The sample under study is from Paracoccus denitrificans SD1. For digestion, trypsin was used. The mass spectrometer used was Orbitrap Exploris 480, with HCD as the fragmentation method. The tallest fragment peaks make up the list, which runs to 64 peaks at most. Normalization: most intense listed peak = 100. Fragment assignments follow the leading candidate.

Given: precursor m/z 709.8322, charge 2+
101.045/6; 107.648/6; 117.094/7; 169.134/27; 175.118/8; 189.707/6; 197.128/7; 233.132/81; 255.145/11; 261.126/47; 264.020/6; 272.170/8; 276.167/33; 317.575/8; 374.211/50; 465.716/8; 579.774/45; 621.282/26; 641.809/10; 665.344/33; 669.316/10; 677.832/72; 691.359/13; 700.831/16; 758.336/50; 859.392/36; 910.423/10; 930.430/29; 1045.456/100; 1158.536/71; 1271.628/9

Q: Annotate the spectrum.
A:
* 1045.456 = y_9
* 233.132 = a_2
* 677.832 = prec-CH4SO^2
* 1158.536 = y_10
* 374.211 = b_3
* 758.336 = y_6
* 261.126 = b_2
* 579.774 = y_10^2
* 859.392 = y_7
* 276.167 = y_2
* 930.430 = y_8
* 621.282 = y_5
* 700.831 = prec-H2O^2
* 1271.628 = y_11
* 175.118 = y_1
* 465.716 = y_8^2
* 197.128 = b_2-CH4SO

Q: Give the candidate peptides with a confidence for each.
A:
  M[Oxidation]LIDATHSEETR, probability 99%

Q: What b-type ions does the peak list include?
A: b2 and b3.

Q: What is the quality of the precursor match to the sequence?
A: m/z calculated: 709.8326. Resulting error: -0.6 ppm.

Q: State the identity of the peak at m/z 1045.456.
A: Ion y_9 is the peak at m/z 1045.456: the last 9 residues (DATHSEETR), charge 1+.

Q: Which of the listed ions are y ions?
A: y1, y2, y5, y6, y7, y8, y9, y10 and y11.